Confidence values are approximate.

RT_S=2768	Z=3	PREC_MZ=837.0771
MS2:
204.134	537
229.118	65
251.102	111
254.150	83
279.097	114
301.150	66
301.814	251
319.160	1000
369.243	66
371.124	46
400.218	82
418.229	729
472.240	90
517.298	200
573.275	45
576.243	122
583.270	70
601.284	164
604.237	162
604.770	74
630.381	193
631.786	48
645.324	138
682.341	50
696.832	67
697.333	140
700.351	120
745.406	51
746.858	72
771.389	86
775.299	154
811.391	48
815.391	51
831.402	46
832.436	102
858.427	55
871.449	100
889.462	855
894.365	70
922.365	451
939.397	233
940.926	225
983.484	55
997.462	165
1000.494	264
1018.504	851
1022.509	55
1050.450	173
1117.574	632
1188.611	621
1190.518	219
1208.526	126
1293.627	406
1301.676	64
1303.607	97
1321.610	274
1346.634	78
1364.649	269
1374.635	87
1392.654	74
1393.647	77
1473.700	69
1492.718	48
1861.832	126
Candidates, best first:
#1 YDSTHGNFKGTIAVEGSDLVVN[+0.9840]GK, confident
PTMs: deamidation on N22 | Chemical formula: C109H169N29O39 | Monoisotopic mass: 2508.2132 Da | Intensity explained: 77% | Cleavages seen: 16 of 23 | Source protein: Glyceraldehyde-3-phosphate dehydrogenase (GPD, Q8WZN0) | Position in protein: 48-71
Labelled peaks: y2 = 204.13 | int VE = 229.12 | a2 = 251.10 | b2 = 279.10 | y3-H2O = 301.15 | y3 = 319.16 | y4-H2O = 400.22 | y4 = 418.23 | y5 = 517.30 | a5 = 576.24 | b5 = 604.24 | b11 2+ = 604.77 | y6 = 630.38 | b13 2+ = 696.83 | y7 = 745.41 | b7 = 775.30 | prec-NH3 3+ = 831.40 | y8 = 832.44 | y9-H2O = 871.45 | y9 = 889.46 | b8 = 922.37 | y10-H2O = 1000.49 | y10 = 1018.50 | y11 = 1117.57 | y12 = 1188.61 | b11-H2O = 1190.52 | b11 = 1208.53 | a12 = 1293.63 | b12-H2O = 1303.61 | b12 = 1321.61 | a13 = 1364.65 | b13-H2O = 1374.64 | b13 = 1392.65 | b13 M+1 = 1393.65 | b14-H2O = 1473.70 | b18-H2O = 1861.83

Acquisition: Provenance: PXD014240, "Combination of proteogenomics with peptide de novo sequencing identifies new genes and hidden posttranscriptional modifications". Taxonomy: Sordaria macrospora. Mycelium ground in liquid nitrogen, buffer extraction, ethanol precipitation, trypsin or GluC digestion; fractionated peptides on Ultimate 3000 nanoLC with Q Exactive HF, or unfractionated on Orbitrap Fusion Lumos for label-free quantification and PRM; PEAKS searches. Experimental condition: strain: R19027 (wild type); genotype: wild type; genome: PRJNA391581; material: mycelium; time: 7 days; medium: BMM liquid medium; method: trypsin digestion, pH 8. The sample was digested using trypsin.